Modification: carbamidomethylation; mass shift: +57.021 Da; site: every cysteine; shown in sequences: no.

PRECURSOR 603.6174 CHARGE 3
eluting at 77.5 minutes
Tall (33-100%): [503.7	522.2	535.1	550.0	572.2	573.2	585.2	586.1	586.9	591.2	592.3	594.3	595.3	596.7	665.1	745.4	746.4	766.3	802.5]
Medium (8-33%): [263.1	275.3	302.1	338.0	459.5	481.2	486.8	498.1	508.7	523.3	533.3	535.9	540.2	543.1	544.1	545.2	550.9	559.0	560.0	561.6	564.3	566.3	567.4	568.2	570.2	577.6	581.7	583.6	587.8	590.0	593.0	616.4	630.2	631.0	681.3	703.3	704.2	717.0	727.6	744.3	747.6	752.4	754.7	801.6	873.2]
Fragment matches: 302.1 -> b3 | 338.0 -> y2 | 486.8 -> b9(2+) | 522.2 -> b10(2+) | 533.3 -> y9(2+) | 550.0 -> y4 | 550.9 -> y4 M+1 | 560.0 -> b5 | 590.0 -> y10(2+) | 630.2 -> b12(2+) | 631.0 -> b6 | 665.1 -> y5 | 744.3 -> b7 | 766.3 -> y6 | 873.2 -> b8
Ranked matches:
1. GMIEEALEVATDPDYR [99%]
Mods: none; Theoretical neutral mass: 1807.8298 Da; Error: +0.3 ppm; Bonds covered: 10 of 15; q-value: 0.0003; Residues the ladder does not order: G1-I3, P13-D14, Y15-R16

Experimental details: Proteins were proteolysed with trypsin. MS2 fragmentation method: CID. Low-resolution MS/MS; allow 0.5 m/z on fragment masses.